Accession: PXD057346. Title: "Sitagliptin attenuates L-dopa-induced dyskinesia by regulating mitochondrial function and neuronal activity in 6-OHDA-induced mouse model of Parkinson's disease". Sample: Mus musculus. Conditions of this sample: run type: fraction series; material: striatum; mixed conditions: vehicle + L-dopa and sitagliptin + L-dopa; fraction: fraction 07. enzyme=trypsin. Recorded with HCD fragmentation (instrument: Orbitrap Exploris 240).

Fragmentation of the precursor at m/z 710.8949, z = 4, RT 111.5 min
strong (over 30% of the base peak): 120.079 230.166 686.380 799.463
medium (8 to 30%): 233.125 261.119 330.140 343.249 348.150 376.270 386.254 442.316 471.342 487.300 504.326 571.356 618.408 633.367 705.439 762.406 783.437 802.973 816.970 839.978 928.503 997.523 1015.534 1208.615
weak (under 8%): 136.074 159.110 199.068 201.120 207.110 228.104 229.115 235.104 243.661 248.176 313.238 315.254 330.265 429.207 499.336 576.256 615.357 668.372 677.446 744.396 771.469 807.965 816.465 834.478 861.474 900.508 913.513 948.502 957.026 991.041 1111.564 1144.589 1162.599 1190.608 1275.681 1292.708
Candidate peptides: {"(tmt)-LVEDLESFLK(tmt)PYSVEEQK(tmt)": 0.99}
PTMs: a TMT 6/10/11-plex tag on the N-terminus, a TMT 6/10/11-plex tag on K10 and a TMT 6/10/11-plex tag on K18
Formula: C122[13C]12H213N24[15N]3O39
Mass error: -11.3 ppm
Bond coverage: 17 of 17
Source protein: Sodium/potassium-transporting ATPase subunit beta-3 (Atp1b3, P97370)
Location: 106-123
Taxon: Mus musculus
Observed mass: 2839.550 Da
Fragment annotation: 120.079 [F immonium]; 136.074 [Y immonium]; 201.120 [int(VE-CO)]; 207.110 [int(SF-CO)]; 229.115 [int(VE)]; 230.166 [tag ion]; 233.125 [int(PY-CO)]; 235.104 [int(SF)]; 261.119 [int(PY)]; 315.254 [a1]; 330.140 [int(PYS-H2O)]; 343.249 [b1]; 348.150 [int(PYS)]; 376.270 [y1]; 442.316 [b2]; 471.342 [int(LK(tmt))]; 487.300 [y2-NH3]; 504.326 [y2]; 571.356 [b3]; 576.256 [int(PYSVE)]; 615.357 [y3-H2O]; 618.408 [int(FLK(tmt))]; 633.367 [y3]; 668.372 [b4-H2O]; 686.380 [b4]; 705.439 [int(SFLK(tmt))]; 744.396 [y4-H2O]; 762.406 [y4]; 771.469 [a5]; 783.437 [y9²⁺]; 799.463 [b5]; 807.965 [b10-H2O²⁺]; 816.970 [b10²⁺]; 839.978 [y10²⁺]; 861.474 [y5]; 900.508 [a6]; 913.513 [y11²⁺]; 928.503 [b6]; 948.502 [y6]; 957.026 [y12²⁺]; 997.523 [b7-H2O]; 1015.534 [b7]; 1111.564 [y7]; 1144.589 [b8-H2O]; 1162.599 [b8]; 1190.608 [y8-H2O]; 1208.615 [y8]; 1275.681 [b9]